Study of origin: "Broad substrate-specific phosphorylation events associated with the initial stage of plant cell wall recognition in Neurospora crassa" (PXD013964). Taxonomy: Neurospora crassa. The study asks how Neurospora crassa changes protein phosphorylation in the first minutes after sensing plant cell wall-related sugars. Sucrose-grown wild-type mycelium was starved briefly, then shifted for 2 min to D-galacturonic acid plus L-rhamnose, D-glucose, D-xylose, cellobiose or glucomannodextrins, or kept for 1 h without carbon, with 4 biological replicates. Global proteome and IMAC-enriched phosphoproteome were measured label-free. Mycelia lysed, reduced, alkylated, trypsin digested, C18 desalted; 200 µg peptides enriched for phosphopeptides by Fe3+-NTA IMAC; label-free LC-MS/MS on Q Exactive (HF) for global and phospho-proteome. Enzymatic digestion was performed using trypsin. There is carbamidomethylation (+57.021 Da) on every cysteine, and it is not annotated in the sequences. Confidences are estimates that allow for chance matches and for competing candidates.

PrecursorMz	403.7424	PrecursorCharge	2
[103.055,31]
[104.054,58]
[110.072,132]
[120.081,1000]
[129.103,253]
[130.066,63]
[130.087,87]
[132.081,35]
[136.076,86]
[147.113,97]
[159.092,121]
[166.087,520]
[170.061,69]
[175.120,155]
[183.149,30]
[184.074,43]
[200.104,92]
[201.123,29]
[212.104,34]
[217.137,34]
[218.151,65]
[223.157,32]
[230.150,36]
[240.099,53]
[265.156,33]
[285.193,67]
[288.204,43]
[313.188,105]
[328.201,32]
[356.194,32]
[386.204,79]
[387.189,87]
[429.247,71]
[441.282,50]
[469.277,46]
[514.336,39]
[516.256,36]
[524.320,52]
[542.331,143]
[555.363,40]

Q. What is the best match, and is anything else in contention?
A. TKGAALVF
Estimated probability: 0.95
Competing matches: n/a

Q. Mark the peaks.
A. {"Imm-F": 120.081, "y1": 166.087, "GAA internal": 200.104, "b2": 230.150, "y2": 265.156, "GAAL internal": 313.188, "KGAA internal": 328.201, "b5": 429.247, "a6": 514.336, "b6-H2O": 524.320, "b6": 542.331}

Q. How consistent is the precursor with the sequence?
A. We calculate m/z 403.7422, so the error is +0.6 ppm.

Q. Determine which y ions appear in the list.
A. y1 and y2.

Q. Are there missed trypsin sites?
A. 1 skipped, after K2.